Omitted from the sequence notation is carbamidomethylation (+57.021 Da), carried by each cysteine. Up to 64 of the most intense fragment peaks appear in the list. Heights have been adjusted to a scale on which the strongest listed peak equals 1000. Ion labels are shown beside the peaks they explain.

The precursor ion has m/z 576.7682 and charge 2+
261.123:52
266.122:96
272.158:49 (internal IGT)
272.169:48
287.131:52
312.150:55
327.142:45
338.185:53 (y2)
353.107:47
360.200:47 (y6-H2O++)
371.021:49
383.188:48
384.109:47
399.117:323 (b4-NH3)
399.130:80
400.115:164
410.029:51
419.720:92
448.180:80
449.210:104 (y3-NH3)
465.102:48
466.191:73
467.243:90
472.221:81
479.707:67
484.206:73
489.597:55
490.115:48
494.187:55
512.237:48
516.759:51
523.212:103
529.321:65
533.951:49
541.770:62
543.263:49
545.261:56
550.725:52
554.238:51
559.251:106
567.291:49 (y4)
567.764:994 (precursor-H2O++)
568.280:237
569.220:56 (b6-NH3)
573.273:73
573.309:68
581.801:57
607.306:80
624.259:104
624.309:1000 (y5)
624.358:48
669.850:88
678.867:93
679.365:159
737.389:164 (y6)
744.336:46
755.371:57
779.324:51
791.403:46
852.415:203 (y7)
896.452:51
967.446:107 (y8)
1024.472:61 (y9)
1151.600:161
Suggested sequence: QGN(+0.98)DIGTQYR
Probability: 98%
Also possible: -
Modified residues: deamidation on N3
Theoretical neutral mass: 1151.5207 Da
Explained intensity: 46%
Protein: Peptide methionine sulfoxide reductase MsrA 1 (msrA1, Q9A9I6)
Protein positions: 129-138
Taxon: Caulobacter vibrioides
Observed mass: 1151.522 Da
Order taken from the database: T7-Q8, Y9-R10

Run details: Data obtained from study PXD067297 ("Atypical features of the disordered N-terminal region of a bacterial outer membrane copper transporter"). In terms of species, the sample is from Caulobacter vibrioides NA1000. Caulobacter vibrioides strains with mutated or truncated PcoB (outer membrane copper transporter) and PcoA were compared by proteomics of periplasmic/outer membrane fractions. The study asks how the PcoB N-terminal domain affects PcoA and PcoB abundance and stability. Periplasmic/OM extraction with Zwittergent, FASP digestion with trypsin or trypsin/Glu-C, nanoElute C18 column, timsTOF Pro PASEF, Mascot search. Experimental condition: strain: NA1000; medium: PYE. The proteins were cleaved with trypsin. MS/MS acquired on timsTOF Pro.